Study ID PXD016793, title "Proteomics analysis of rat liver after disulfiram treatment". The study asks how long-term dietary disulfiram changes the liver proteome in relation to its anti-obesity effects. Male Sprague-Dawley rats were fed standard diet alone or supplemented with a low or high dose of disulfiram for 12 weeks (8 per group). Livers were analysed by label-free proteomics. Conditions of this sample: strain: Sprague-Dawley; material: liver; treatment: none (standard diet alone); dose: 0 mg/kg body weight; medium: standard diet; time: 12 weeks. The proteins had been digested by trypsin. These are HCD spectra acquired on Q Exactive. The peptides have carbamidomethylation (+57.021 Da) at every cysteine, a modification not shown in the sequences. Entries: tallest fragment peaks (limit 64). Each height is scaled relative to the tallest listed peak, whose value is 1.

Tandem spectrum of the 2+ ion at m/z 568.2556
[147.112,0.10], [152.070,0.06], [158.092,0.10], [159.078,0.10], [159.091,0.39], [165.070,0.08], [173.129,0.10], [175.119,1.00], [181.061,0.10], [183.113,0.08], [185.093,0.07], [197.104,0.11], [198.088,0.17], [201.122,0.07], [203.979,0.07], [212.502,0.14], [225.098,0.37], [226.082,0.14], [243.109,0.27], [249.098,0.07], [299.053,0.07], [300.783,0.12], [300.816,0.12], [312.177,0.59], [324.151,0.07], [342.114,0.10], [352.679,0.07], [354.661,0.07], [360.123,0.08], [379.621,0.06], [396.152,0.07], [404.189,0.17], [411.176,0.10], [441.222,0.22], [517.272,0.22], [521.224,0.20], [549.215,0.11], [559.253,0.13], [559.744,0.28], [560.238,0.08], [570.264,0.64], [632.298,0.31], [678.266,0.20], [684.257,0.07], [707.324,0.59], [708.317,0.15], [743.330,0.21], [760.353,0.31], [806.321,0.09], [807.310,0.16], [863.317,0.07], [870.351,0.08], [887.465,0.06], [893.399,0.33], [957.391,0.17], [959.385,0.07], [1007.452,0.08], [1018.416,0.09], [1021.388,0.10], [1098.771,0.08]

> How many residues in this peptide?
Residues: 8.

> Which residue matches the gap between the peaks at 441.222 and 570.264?
A difference of 129.042 is observed; it matches glutamate (E), residue mass 129.043.

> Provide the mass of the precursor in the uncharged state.
1134.497 Da, i.e. (m/z − 1.00728) × 2.

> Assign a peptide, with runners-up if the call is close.
QNWHEEHR (almost certain, 99%)

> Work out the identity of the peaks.
y1 at 175.119 | y2 at 312.177 | y3 at 441.222 | y4 at 570.264 | y5 at 707.324 | y6 at 893.399 | y7 at 1007.452 | b2 at 243.109 | y1-NH3 at 158.092 | b2-H2O at 225.098 | b2-NH3 at 226.082 | b3-H2O at 411.176 | b4-NH3 at 549.215 | b5-NH3 at 678.266 | b6-H2O at 806.321 | b6-NH3 at 807.310 | prec-H2O 2+ at 559.253 | prec-NH3 2+ at 559.744 | internal HEE at 396.152 | imm. W at 159.091

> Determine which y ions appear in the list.
y1, y2, y3, y4, y5, y6 and y7.